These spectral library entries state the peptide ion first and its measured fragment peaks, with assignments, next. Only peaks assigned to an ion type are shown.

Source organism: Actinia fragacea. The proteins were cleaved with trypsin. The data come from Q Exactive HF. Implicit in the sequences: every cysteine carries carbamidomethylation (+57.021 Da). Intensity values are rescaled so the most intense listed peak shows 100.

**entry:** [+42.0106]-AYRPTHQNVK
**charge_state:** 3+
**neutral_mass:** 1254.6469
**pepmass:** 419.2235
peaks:
101.071;12% <Q immonium>
110.071;76% <H immonium>
114.055;21% <b1+>
129.102;100% <y1-H2O+>
130.086;47% <y1-NH3+>
136.075;50% <Y immonium>
147.112;49% <y1+>
246.181;10% <y2+>
360.222;15% <y3+>
384.692;15% <b6++>
405.219;8% <a3+>
433.217;24% <b3+>
448.720;36% <b7++>
471.254;11% <y4-NH3+>
488.279;15% <y4+>
490.273;11% <y8++>
505.741;37% <b8++>
571.802;24% <y9++>
613.304;15% <b5-H2O+>
631.317;35% <b5+>
768.374;23% <b6+>
823.442;10% <y7+>
Confidence: 99%

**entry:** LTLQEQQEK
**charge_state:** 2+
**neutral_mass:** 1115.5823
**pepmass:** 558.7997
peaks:
101.071;38% <Q immonium>
102.055;20% <E immonium>
129.102;83% <y1-H2O+>
130.086;28% <y1-NH3+>
147.112;63% <y1+>
187.143;100% <a2+>
197.127;45% <b2-H2O+>
215.138;76% <b2+>
242.149;31% <int(LQ)>
258.107;17% <int(QE)>
258.143;17% <y2-H2O+>
276.154;11% <y2+>
310.211;15% <b3-H2O+>
386.165;12% <int(QEQ)>
387.186;16% <y3-NH3+>
404.211;12% <y3+>
443.220;11% <y7-NH3++>
515.243;21% <y4-NH3+>
532.268;22% <y4+>
643.301;18% <y5-H2O+>
661.311;81% <y5+>
771.356;15% <y6-H2O+>
772.343;58% <y6-NH3+>
789.368;88% <y6+>
902.452;100% <y7+>
1003.500;42% <y8+>
Confidence: 99%